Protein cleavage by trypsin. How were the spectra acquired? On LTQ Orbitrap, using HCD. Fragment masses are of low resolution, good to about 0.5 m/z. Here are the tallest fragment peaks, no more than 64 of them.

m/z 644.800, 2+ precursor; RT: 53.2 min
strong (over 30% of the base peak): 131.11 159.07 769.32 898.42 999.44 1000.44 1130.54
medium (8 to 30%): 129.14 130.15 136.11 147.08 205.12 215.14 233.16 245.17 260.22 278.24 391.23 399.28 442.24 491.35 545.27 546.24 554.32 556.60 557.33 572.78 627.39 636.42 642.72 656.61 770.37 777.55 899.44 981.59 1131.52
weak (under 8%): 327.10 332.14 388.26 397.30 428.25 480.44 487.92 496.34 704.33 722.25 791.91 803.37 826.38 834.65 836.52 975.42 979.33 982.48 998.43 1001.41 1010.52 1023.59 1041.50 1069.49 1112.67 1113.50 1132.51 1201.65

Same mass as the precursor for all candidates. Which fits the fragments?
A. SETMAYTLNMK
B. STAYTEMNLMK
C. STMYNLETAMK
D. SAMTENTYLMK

The answer is D. b and y ions with a match: 4 for A, 7 for B, 3 for C and 10 for D.

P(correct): 99%
Ion assignments:
129.14,y1-18
131.11,a2
136.11,Imm-Y
147.08,y1
159.07,b2
260.22,y2-18
278.24,y2
391.23,y3 or b4
491.35,y8-18^2+
554.32,y4
769.32,y6
770.37,y6 iso1
898.42,y7
899.44,y7 iso1
999.44,y8
1000.44,y8 iso1
1130.54,y9
1131.52,y9 iso1
1201.65,y10